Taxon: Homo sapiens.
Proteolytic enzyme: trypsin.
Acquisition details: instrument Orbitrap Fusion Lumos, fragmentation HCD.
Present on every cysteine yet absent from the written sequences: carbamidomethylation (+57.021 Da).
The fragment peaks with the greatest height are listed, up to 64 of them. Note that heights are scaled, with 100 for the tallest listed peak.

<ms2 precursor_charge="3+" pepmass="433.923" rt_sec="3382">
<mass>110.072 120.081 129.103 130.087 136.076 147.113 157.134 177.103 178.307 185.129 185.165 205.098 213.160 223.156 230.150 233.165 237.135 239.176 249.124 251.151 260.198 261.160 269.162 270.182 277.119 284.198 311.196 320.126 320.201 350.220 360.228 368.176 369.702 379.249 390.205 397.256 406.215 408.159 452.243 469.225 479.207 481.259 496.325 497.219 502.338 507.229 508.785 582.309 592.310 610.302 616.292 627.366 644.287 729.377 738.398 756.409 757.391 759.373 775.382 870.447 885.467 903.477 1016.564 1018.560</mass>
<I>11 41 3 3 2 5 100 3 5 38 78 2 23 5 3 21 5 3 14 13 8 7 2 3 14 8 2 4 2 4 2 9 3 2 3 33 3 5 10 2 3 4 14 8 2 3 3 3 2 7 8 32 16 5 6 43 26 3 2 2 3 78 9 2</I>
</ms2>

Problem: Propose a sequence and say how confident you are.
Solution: ALVIFEMVHLK
Assignment confidence: very strong

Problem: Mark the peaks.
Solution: 110.072 is imm H; 120.081 is imm F; 129.103 is y1-18; 130.087 is y1-17; 147.113 is y1; 157.134 is a2; 185.129 is b2; 185.165 is internal LV-28; 213.160 is internal LV; 223.156 is internal HL-28; 233.165 is internal IF-28; 237.135 is internal VH; 249.124 is internal FE-28; 251.151 is internal HL; 260.198 is y2; 261.160 is internal IF; 277.119 is internal FE; 284.198 is b3; 350.220 is internal VHL; 360.228 is internal VIF; 368.176 is internal MVH; 369.702 is y6-18^2+; 379.249 is y3-18; 390.205 is internal IFE; 397.256 is y3; 408.159 is internal FEM; 452.243 is y7^2+; 481.259 is internal MVHL; 496.325 is y4; 497.219 is internal EMVH; 507.229 is internal FEMV; 508.785 is y8^2+; 627.366 is y5; 738.398 is y6-18; 756.409 is y6; 885.467 is y7-18; 903.477 is y7; 1016.564 is y8